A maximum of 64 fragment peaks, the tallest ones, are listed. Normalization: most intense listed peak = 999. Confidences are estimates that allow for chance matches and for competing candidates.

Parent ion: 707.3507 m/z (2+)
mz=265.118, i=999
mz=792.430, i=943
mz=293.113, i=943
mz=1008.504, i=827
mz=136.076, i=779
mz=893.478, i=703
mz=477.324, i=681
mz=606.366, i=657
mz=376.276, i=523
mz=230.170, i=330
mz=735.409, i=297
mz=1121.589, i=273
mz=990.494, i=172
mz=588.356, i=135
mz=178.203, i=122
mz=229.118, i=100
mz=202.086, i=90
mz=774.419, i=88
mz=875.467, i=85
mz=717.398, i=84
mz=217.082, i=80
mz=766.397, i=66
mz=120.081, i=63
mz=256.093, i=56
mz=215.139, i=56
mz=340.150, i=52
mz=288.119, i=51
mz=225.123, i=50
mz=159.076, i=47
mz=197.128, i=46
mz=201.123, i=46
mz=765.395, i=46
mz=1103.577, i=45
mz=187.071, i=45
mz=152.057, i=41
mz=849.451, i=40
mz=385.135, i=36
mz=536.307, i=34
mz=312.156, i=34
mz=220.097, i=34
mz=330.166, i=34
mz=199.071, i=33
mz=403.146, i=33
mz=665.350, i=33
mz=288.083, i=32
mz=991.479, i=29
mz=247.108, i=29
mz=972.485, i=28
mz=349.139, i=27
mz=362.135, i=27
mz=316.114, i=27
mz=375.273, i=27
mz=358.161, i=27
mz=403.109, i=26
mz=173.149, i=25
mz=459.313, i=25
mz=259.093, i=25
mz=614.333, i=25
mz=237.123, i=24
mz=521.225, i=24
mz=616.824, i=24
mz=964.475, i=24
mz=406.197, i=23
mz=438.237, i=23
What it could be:
1) YEIDTGEETK(+229.16) (0.99)
Mods: a TMT 6/10/11-plex tag on K10
Calculated mass: 1412.6874 Da
Bond coverage: 8 of 9
Taxon: Mus musculus
Observed mass: 1412.687 Da
Order taken from the database: Y1-E2
What each peak is: 136.076 (Imm-Y) | 159.076 (int(TG)) | 187.071 (int(GE)) | 199.071 (int(DT-H2O)) | 201.123 (int(ID-CO)) | 217.082 (int(DT)) | 229.118 (int(ID)) | 230.170 (intact tag) | 259.093 (int(EE)) | 265.118 (a(2)) | 288.119 (int(TGE)) | 293.113 (b(2)) | 312.156 (int(IDT-H2O)) | 316.114 (int(GEE)) | 330.166 (int(IDT)) | 340.150 (int(EID-H2O)) | 358.161 (int(EID)) | 376.276 (y(1)) | 403.146 (int(DTGE)) | 406.197 (b(3)) | 438.237 (y(6)-H2O^2+) | 459.313 (y(2)-H2O) | 477.324 (y(2)) | 521.225 (b(4)) | 588.356 (y(3)-H2O) | 606.366 (y(3)) | 717.398 (y(4)-H2O) | 735.409 (y(4)) | 774.419 (y(5)-H2O) | 792.430 (y(5)) | 875.467 (y(6)-H2O) | 893.478 (y(6)) | 990.494 (y(7)-H2O) | 991.479 (y(7)-NH3) | 1008.504 (y(7)) | 1103.577 (y(8)-H2O) | 1121.589 (y(8))

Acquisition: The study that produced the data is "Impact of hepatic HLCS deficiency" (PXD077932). The sample derives from Mus musculus. Conditions of this sample: run type: fraction series; material: liver; genotype: Hlcs floxed; time: 24 h fasted; tmt mix: eGFP-injected control and iCre-injected Hlcs liver knockout; fraction: 19. Protein digestion was performed with trypsin. Setup: Orbitrap Fusion Lumos, HCD.